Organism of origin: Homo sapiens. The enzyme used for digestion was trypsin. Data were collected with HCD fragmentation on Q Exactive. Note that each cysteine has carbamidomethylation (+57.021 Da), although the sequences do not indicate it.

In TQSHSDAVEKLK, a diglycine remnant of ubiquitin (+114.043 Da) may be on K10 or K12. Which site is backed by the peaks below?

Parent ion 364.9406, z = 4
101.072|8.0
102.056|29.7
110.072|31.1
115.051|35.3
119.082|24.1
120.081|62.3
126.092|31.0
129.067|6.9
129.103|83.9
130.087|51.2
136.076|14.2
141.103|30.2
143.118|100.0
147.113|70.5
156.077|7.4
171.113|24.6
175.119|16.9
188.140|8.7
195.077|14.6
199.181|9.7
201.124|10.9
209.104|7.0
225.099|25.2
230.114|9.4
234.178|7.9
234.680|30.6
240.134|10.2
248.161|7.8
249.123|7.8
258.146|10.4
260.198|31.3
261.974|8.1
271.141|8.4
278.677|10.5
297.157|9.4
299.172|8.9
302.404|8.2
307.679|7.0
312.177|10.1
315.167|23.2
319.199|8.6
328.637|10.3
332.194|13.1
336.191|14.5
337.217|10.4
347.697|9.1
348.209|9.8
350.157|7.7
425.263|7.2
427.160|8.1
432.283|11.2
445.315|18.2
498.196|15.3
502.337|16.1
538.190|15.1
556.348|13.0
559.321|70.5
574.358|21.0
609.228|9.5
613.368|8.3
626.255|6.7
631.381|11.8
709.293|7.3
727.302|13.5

It is on K10, making the peptide TQSHSDAVEK(gg)LK. ion(s): y1 at 147.113 and y2 at 260.198 | fits: K10 | does not fit: K12.

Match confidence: 0.99
Fragment assignments:
  101.072 Q immonium
  102.056 E immonium
  110.072 H immonium
  129.103 y1-H2O
  130.087 y1-NH3
  147.113 y1
  230.114 b2
  260.198 y2
  307.679 y4-NH3^2
  328.637 b6^2
  427.160 internal SHSD
  502.337 y3
  613.368 y4-H2O
  631.381 y4
  709.293 b7-H2O
  727.302 b7